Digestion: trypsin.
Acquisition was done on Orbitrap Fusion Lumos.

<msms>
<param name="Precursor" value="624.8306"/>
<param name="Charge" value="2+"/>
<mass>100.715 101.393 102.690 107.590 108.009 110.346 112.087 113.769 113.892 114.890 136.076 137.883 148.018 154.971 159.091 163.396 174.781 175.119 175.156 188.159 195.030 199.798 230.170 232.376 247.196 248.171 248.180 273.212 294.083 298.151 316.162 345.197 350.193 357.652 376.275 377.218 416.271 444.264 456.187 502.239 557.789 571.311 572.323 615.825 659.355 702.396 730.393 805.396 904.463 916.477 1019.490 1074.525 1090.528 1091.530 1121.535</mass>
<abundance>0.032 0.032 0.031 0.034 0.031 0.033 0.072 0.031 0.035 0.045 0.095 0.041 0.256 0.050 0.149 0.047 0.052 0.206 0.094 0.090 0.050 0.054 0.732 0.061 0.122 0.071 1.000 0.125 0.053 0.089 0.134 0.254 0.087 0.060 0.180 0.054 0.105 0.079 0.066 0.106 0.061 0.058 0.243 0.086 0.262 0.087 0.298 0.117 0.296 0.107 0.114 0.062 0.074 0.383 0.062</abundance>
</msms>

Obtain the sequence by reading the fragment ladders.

Precursor at m/z 624.8306 and 2+, hence neutral mass 1247.647 Da.

With water plus a proton (19.018) as the starting point, the y ladder from the C-terminus reads:
y1 175.119: +156.101 = R
y(n) 805.396: +630.277 = residues not identified by this step
y(n) 904.463: +99.067 = V
Gap from the last y ion to MH+: 344.19 = D with the terminal +229.16

We read the b series from the N-terminus, starting from a proton (1.007):
b1 345.197: +344.190 = D with the terminal +229.16
b2 444.264: +99.067 = V
b3 572.323: +128.059 = Q
b4 659.355: +87.032 = S
b5 730.393: +71.038 = A
b6 916.477: +186.084 = W
From the final b ion to the full peptide (MH+, water subtracted): 314.17 = residues not identified by this step

From b 916.477, y 175.119 and the neutral mass: 158.07 = possibly A + S, or G + T (order not shown)

That gives (tmt)-DVQSAW<gap 158.07>R; these steps do not settle the rest.

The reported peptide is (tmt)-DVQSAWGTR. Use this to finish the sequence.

The gap of 158.07 is GT, calculated 158.069.
Peptide mass: 1247.646 Da (calculated).

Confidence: confident, 99%
What each peak is:
R-NH3 immonium 112.087
W immonium 159.091
y1 175.119
cleaved tag 230.170
y3-NH3 316.162
b1 345.197
a2 416.271
b2 444.264
y4-NH3 502.239
b3 572.323
precursor-H2O++ 615.825
b4 659.355
a5 702.396
b5 730.393
y7 805.396
y8 904.463
b6 916.477